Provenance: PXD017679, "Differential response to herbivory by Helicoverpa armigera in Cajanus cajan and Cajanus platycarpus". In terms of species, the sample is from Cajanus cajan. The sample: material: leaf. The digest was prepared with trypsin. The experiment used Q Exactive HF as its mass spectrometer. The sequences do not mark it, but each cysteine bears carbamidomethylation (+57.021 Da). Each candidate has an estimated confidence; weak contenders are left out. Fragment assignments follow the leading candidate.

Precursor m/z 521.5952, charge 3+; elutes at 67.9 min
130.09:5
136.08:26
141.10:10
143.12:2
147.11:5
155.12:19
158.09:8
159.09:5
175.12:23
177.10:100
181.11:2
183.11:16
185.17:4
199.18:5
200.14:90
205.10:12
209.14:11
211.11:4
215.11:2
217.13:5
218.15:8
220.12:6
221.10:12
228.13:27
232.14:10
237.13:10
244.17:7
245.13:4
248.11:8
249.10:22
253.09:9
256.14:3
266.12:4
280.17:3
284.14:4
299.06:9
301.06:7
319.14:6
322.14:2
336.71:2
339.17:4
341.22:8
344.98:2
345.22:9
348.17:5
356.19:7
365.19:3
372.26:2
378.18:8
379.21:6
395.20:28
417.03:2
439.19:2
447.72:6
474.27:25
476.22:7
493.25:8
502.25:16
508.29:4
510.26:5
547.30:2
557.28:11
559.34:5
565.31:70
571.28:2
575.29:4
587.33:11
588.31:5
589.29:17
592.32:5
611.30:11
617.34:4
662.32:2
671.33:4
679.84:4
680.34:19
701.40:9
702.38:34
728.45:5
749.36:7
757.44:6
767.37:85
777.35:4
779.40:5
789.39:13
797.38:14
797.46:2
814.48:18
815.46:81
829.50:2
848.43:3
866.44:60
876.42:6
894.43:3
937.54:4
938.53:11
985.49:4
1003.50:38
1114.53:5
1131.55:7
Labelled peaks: 177.10 (a2); 200.14 (internal NL-CO); 767.37 (y7); 565.31 (y5); 866.44 (y8); 1003.50 (y9); 395.20 (y3); 228.13 (internal NL); 136.08 (imm Y); 175.12 (y1); 680.34 (y6); 502.25 (y9 2+); 205.10 (b2); 209.14 (internal HV-CO); 557.28 (y10-H2O 2+); 237.13 (internal HV); 232.14 (y2); 493.25 (internal NLQH); 158.09 (y1-NH3); 378.18 (y3-NH3); 356.19 (internal NLQ); 749.36 (y7-H2O); 1131.55 (y10); 319.14 (b3); 379.21 (internal LQH); 1114.53 (y10-NH3); 679.84 (y12 2+); 508.29 (y4); 985.49 (y9-H2O); 266.12 (internal QH); 671.33 (y12-NH3 2+); 365.19 (internal QHV); 848.43 (y8-H2O); 662.32 (y6-H2O); 439.19 (internal HVSD); 215.11 (y2-NH3)
Suggested sequence: GFNLQHVSDGLYGR 99%
Calculated mass: 1561.7637 Da | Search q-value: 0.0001 | Order not fixed by the main ion series: G1-F2
Likely interfering peptide: FPWTYEAK/2 at m/z 521.25, with 147.11 (y1); 218.15 (y2); 245.13 (b2); 510.26 (y4); 611.30 (y5); 797.38 (y6); 894.43 (y7)